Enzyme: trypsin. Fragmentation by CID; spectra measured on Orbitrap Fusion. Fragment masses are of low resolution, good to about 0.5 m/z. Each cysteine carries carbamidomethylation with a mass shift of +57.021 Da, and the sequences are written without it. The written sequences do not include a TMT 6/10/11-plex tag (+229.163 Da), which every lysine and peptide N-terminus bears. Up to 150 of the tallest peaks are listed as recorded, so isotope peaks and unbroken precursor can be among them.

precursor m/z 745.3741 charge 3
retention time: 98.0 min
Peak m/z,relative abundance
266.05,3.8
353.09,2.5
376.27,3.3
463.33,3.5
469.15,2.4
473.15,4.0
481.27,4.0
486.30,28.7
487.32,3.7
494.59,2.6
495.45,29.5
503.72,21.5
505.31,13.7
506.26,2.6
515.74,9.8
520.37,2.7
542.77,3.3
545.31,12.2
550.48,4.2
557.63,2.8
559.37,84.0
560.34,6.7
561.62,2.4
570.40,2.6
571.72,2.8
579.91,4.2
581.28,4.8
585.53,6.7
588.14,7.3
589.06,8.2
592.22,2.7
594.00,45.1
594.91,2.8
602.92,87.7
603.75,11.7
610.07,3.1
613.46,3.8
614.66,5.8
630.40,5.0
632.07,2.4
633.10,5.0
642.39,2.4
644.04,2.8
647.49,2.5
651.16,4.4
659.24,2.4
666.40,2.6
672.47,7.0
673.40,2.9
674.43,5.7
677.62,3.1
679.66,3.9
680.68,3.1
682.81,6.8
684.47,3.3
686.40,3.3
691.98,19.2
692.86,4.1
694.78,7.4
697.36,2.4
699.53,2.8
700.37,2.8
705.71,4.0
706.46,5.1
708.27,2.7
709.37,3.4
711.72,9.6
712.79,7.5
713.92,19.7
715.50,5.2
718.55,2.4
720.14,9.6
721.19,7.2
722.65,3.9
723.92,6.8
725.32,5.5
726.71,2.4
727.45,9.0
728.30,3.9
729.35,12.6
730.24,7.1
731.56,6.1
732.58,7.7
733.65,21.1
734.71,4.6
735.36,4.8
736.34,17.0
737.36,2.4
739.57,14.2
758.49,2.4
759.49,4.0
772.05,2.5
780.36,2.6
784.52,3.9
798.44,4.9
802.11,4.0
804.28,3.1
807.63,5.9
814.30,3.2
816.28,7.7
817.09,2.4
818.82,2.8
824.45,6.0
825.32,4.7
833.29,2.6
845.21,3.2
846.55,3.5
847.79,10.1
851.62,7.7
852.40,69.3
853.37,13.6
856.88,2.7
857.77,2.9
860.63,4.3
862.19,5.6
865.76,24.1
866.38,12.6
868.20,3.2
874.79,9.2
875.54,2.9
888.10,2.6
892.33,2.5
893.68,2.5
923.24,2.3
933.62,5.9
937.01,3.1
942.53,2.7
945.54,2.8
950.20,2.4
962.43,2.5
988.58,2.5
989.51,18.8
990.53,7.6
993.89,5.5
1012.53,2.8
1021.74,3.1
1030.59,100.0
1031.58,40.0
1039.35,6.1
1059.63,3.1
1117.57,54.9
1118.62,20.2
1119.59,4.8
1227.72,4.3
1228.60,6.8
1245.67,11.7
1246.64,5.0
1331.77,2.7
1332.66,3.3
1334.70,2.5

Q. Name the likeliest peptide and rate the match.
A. CDSFLHQSPSSSSVPTLR, confident, 99%

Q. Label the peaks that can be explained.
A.
y_4	486.30
y_6	672.47
y_7	759.49
y_8	846.55
y_9	933.62
y_10^2	515.74
y_12	1245.67
y_13^2	691.98
y_16^2	865.76
b_2	505.31
b_3	592.22
b_5	852.40
b_6	989.51
b_6^2	495.45
b_8^2	602.92
b_14^2	874.79
b_8-H2O^2	594.00
b_11-H2O^2	729.35
y_11^2 or b_7^2	559.37
y_10 or b_17^2	1030.59
y_11 or b_7	1117.57
b_2+i	506.26
y_6+i	673.40
b_5+i	853.37
b_6+i	990.53
y_12+i	1246.64

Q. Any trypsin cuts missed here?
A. There are none.

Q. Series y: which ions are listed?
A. y4, y6, y7, y8, y9, y10, y12, y13 and y16.